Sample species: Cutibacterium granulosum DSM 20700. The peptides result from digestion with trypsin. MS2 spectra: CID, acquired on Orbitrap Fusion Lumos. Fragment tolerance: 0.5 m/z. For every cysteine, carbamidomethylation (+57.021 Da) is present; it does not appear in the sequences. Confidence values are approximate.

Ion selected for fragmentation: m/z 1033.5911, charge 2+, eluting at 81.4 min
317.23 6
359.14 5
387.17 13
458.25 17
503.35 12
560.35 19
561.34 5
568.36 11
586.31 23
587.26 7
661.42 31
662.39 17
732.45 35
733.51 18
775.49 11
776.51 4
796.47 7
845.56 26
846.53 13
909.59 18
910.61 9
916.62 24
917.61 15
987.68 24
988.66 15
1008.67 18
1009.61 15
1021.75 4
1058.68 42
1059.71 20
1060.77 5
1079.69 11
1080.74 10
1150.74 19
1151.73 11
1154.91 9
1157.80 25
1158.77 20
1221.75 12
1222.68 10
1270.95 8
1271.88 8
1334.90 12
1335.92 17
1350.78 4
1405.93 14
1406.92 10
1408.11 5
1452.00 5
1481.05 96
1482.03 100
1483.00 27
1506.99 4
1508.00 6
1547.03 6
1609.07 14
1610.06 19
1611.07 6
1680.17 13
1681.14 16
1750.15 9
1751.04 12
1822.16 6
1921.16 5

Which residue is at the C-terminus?
Residue: lysine (K).

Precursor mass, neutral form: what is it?
With 1.00728 as the proton mass, (m/z − 1.00728) × 2 = 2065.168 Da.

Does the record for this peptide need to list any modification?
No modifications to list.

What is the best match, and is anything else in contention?
1) DTAVAQPLLVAAALATGWAVK: 99%

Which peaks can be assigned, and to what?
{"317.23": "y3", "503.35": "y4", "560.35": "y5", "661.42": "y6", "732.45": "y7", "845.56": "y8", "916.62": "y9", "987.68": "y10", "1058.68": "y11", "1157.80": "y12", "1270.95": "y13", "1481.05": "y15", "1609.07": "y16", "1680.17": "y17", "387.17": "b4", "458.25": "b5", "586.31": "b6", "796.47": "b8", "909.59": "b9", "1008.67": "b10", "1079.69": "b11", "1150.74": "b12", "1221.75": "b13", "1334.90": "b14", "1405.93": "b15", "1506.99": "b16", "1750.15": "b18", "568.36": "b6-H2O", "1547.03": "b17-NH3", "359.14": "a4", "561.34": "y5 isotope", "587.26": "b6 isotope", "662.39": "y6 isotope", "733.51": "y7 isotope", "846.53": "y8 isotope", "910.61": "b9 isotope", "917.61": "y9 isotope", "988.66": "y10 isotope", "1059.71": "y11 isotope", "1151.73": "b12 isotope", "1158.77": "y12 isotope", "1222.68": "b13 isotope", "1271.88": "y13 isotope", "1406.92": "b15 isotope", "1482.03": "y15 isotope", "1681.14": "y17 isotope", "1751.04": "b18 isotope"}

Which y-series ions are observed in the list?
y3, y4, y5, y6, y7, y8, y9, y10, y11, y12, y13, y15, y16 and y17.

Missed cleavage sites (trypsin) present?
Missed sites: 0.

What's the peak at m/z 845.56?
The peak at m/z 845.56 is the ion y8, which here means the last 8 residues (LATGWAVK), charge 1+.

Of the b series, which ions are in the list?
b4, b5, b6, b8, b9, b10, b11, b12, b13, b14, b15, b16 and b18.